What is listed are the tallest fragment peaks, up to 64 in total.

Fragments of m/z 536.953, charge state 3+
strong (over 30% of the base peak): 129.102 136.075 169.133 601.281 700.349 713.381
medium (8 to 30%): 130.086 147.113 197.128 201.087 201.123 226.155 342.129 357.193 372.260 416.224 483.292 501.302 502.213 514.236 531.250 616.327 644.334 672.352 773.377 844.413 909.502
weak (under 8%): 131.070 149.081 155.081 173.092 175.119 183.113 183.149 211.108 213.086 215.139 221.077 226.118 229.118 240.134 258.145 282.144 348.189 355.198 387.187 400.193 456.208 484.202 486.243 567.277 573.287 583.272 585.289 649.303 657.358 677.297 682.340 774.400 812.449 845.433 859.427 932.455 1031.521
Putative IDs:
- KEEDVVPVPDEPKK, probability 99%
Chemical formula: C71H117N17O25 | Bonds covered: 11 of 13 | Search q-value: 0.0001 | Neutral mass: 1607.837 Da | Order taken from the database: K1-E2, P12-K13
Annotation:
129.10 y1-H2O
130.09 y1-NH3
147.11 y1
169.13 internal VP-CO
197.13 internal VP
213.09 internal PD
226.16 internal PK
240.13 b2-H2O
258.15 b2
342.13 internal PDE
348.19 y6-H2O++
355.20 internal EPK
357.19 y6++
372.26 y3
387.19 b3
483.29 y4-H2O
484.20 b4-H2O
501.30 y4
502.21 b4
567.28 internal PDEPK
573.29 a5
583.27 b5-H2O
601.28 b5
616.33 y5
672.35 a6
682.34 b6-H2O
700.35 b6
713.38 y6
812.45 y7
909.50 y8

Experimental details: The sample originates from Marchantia polymorpha. The peptides come from proteins digested with trypsin. Tandem mass spectra were obtained on Orbitrap Exploris 480 by means of HCD fragmentation.